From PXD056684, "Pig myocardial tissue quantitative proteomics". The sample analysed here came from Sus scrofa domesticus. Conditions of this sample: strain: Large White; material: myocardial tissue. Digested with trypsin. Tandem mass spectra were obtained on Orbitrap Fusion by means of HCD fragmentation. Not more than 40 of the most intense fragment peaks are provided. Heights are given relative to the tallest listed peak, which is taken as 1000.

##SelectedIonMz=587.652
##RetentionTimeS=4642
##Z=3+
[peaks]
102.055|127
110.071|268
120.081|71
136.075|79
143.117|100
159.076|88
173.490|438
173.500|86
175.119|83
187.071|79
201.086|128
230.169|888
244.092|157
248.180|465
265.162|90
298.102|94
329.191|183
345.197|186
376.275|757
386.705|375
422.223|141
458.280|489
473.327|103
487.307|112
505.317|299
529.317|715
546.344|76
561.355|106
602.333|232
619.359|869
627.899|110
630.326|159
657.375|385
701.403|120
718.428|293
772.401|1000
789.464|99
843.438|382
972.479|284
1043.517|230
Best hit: [+229.1629]-DLAQDAEAVNEK[+229.1629]
Chance of being right: 99%
PTMs: a TMT 6/10/11-plex tag on the N-terminus and a TMT 6/10/11-plex tag on K12
Molecular formula: C69[13C]8H127N17[15N]2O27
Bonds covered: 11 of 11
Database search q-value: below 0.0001
Order taken from the database: none
Interpreted peaks: {"b5": 772.40, "tag ion": 230.17, "y3": 619.36, "y1": 376.28, "b3": 529.32, "b2": 458.28, "b4": 657.38, "b6": 843.44, "y2": 505.32, "y4": 718.43, "b7": 972.48, "y3-NH3": 602.33, "b8": 1043.52, "b1": 345.20, "internal QD": 244.09, "internal AE": 201.09, "imm E": 102.06, "y4-NH3": 701.40, "y2-H2O": 487.31, "y5": 789.46, "internal DA-CO": 159.08, "internal DA": 187.07}